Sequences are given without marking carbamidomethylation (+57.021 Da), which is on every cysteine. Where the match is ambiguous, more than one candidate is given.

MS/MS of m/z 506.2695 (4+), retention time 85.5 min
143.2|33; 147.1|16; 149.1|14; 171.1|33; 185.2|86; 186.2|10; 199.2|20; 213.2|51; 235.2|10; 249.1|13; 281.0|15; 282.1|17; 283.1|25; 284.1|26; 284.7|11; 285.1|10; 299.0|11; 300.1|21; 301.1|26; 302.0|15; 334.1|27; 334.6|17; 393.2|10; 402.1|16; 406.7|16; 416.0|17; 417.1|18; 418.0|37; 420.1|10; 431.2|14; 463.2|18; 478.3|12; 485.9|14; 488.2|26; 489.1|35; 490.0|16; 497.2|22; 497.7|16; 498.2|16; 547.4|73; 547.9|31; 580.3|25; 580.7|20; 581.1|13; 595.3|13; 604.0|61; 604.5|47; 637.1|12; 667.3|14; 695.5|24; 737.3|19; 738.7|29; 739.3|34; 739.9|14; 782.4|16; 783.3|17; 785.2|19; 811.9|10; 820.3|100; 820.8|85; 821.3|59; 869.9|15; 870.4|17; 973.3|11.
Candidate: IVAVYSGHQWVDVHGVQK
Probability correct: 99%
Lower-ranked matches: none close
Modified residues: none | Chemical formula: C93H140N26O25 | Calculated mass: 2021.0483 Da | Matched intensity: 34% | Bond coverage: 9 of 17 | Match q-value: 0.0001 | From protein: Inactive serine protease 35 (Prss35, Q8C0F9) | Residues: 362-379 | Organism: Mus musculus | Order not shown by the fragments: I1-V2, G7-Q9, W10-V11, D12-H14, G15-Q17
Explained peaks:
143.2|33 [n/a]; 147.1|16 [y1]; 149.1|14 [n/a]; 171.1|33 [n/a]; 185.2|86 [a2]; 186.2|10 [n/a]; 199.2|20 [n/a]; 213.2|51 [b2]; 235.2|10 [n/a]; 249.1|13 [n/a]; 281.0|15 [n/a]; 282.1|17 [n/a]; 283.1|25 [n/a]; 284.1|26 [b3]; 284.7|11 [n/a]; 285.1|10 [n/a]; 299.0|11 [n/a]; 300.1|21 [n/a]; 301.1|26 [n/a]; 302.0|15 [n/a]; 334.1|27 [n/a]; 334.6|17 [n/a]; 393.2|10 [n/a]; 402.1|16 [n/a]; 406.7|16 [n/a]; 416.0|17 [n/a]; 417.1|18 [n/a]; 418.0|37 [n/a]; 420.1|10 [n/a]; 431.2|14 [y4]; 463.2|18 [n/a]; 478.3|12 [b9 2+]; 485.9|14 [n/a]; 488.2|26 [n/a]; 489.1|35 [n/a]; 490.0|16 [n/a]; 497.2|22 [n/a]; 497.7|16 [n/a]; 498.2|16 [n/a]; 547.4|73 [y14 3+]; 547.9|31 [n/a]; 580.3|25 [n/a]; 580.7|20 [n/a]; 581.1|13 [n/a]; 595.3|13 [n/a]; 604.0|61 [y16 3+]; 604.5|47 [n/a]; 637.1|12 [n/a]; 667.3|14 [y6 or y11 2+]; 695.5|24 [y12 2+]; 737.3|19 [n/a]; 738.7|29 [n/a]; 739.3|34 [y13 2+]; 739.9|14 [n/a]; 782.4|16 [y7]; 783.3|17 [n/a]; 785.2|19 [n/a]; 811.9|10 [n/a]; 820.3|100 [y14 2+]; 820.8|85 [n/a]; 821.3|59 [n/a]; 869.9|15 [y15 2+]; 870.4|17 [n/a]; 973.3|11 [n/a].

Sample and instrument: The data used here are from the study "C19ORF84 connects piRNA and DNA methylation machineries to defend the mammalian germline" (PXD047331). Sample species: Mus musculus. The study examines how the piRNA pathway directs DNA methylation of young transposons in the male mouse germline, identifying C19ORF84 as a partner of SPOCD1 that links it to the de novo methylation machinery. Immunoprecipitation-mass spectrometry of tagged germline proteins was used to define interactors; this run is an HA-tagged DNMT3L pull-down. Enzyme used for proteolysis: trypsin. Instrument and fragmentation method: Orbitrap Fusion Lumos, HCD. Fragment masses are of low resolution, good to about 0.5 m/z.